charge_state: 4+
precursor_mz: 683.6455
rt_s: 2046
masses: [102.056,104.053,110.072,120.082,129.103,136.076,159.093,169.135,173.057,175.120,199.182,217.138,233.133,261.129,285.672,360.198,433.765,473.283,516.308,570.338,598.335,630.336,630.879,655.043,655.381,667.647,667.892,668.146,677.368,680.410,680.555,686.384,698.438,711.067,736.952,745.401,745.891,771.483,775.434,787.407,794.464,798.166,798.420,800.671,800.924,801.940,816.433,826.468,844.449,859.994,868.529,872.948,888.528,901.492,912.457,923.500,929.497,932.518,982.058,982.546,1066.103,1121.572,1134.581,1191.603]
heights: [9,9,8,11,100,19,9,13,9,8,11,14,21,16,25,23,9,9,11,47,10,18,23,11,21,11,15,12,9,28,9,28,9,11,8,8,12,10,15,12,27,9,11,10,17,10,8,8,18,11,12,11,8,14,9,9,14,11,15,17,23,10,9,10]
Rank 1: M(+15.99)LVLKPAPFMDIVTKYGIKPGAVAR (secure, 99%)
Formula: C127H211N31O31S2; Calculated mass: 2730.5329 Da; Error: +7.3 ppm; Intensity explained: 50%; Bonds covered: 16 of 24; Organism: Acididesulfobacillus acetoxydans; Measured neutral mass: 2730.553 Da
Marked peaks: Imm-M at 104.053 | Imm-F at 120.082 | Imm-Y at 136.076 | y1 at 175.120 | a2 at 233.133 | b2 at 261.129 | y6^2 at 285.672 | b3 at 360.198 | b8^2 at 433.765 | b4 at 473.283 | y10^2 at 516.308 | y6 at 570.338 | b11^2 at 630.336 | y12^2 at 630.879 | y18^3 at 655.043 | y18^3 isotope at 655.381 | prec-64^4 at 667.647 | prec-64^4 isotope at 667.892 | prec-64^4 2nd isotope at 668.146 | y13^2 at 680.410 | b6 at 698.438 | y20^3 at 711.067 | y14^2 at 736.952 | y15^2 at 794.464 | y16^2 at 859.994 | y9 at 868.529 | b16-18^2 at 923.500 | b16^2 at 932.518 | y18^2 at 982.058 | y20^2 at 1066.103

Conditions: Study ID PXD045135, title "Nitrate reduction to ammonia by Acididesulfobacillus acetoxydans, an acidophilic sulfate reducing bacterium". The specimen is from Acididesulfobacillus acetoxydans. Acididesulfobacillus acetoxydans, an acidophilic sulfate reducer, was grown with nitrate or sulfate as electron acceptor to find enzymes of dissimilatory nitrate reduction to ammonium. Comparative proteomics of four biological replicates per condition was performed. Proteins were proteolysed with trypsin. Peptides were fragmented with HCD and the spectra were recorded on Orbitrap Exploris 480.